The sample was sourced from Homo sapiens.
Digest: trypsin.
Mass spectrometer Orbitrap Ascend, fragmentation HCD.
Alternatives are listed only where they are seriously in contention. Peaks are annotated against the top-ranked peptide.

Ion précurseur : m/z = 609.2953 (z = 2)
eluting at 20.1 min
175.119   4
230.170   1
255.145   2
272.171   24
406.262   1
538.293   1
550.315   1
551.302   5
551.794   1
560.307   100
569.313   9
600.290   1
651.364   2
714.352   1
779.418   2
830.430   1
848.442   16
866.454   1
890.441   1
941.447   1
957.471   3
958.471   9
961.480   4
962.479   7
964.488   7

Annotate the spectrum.
175.119 (y1 +R) | 272.171 (y2 +P) | 406.262 (b1 +[+304.2071]-T) | 550.315 (b3 +GS) | 651.364 (b4 +T) | 779.418 (b5 +Q) | 255.145 (y2-NH3) | 714.352 (y7-H3PO4) | 848.442 (b6-H3PO4) | 560.307 (p-H3PO4++) | 600.290 (p-H2O++)

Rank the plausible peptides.
[+304.2071]-TGSTQS[+79.9663]PR [near certain]

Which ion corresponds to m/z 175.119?
The ion y1 accounts for m/z 175.119: the last residue (R), charge 1+.

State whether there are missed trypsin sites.
The peptide contains none.

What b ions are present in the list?
b1, b3, b4 and b5.

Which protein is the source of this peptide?
TGF-beta-activated kinase 1 and MAP3K7-binding protein 3 (TAB3, Q8N5C8), residues 667 to 674.